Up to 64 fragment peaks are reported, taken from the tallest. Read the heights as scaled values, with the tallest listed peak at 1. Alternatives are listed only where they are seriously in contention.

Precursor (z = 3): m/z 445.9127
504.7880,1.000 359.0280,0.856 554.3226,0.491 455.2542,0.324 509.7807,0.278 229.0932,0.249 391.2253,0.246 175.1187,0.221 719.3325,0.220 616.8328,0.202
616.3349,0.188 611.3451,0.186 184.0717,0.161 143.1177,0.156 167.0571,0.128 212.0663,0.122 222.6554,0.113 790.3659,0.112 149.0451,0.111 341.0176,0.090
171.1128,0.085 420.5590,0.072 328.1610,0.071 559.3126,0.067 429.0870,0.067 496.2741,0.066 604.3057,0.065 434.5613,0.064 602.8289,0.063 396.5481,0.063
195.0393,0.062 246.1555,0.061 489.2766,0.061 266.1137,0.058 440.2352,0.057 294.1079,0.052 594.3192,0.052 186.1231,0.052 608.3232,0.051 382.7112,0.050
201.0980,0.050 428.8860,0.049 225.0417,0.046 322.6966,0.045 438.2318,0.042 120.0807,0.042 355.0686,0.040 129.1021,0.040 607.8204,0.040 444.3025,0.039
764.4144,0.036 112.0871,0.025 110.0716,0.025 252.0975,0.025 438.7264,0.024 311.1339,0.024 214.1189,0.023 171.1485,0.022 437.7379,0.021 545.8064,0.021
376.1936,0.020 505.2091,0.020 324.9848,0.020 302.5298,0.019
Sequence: NNVVQHAELRR
Reliability: almost certain
PTMs: none
Precursor mass error: -0.3 ppm
Explained intensity: 48%
Cleavages seen: 8 of 10
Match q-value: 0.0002
Source protein: Nitrogenase iron protein (nifH, Q0RAV4)
Location: 256-266
Taxon: Frankia alni
Residues whose order the peaks leave open: A7-E8, L9-R10
Ions assigned: 504.7880 = y8(2+), 554.3226 = y9(2+), 455.2542 = y7(2+), 229.0932 = b2, 391.2253 = y6(2+), 175.1187 = y1, 611.3451 = y10(2+), 212.0663 = b2-17, 222.6554 = y3(2+), 328.1610 = b3, 496.2741 = y8-17(2+), 602.8289 = y10-17(2+), 440.2352 = parent-17(3+), 186.1231 = int. NV-28, 382.7112 = y6-17(2+), 201.0980 = a2, 322.6966 = y5(2+), 444.3025 = y3, 764.4144 = y6-17, 112.0871 = imm R-17, 110.0716 = imm H, 311.1339 = b3-17, 214.1189 = int. NV, 545.8064 = y9-17(2+)

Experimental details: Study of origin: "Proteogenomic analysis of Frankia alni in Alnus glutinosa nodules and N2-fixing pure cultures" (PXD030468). The biological material was derived from Frankia alni. Conditions of this sample: strain: ACN14a. The peptides come from proteins digested with trypsin. What were the spectra measured on? Q Exactive HF.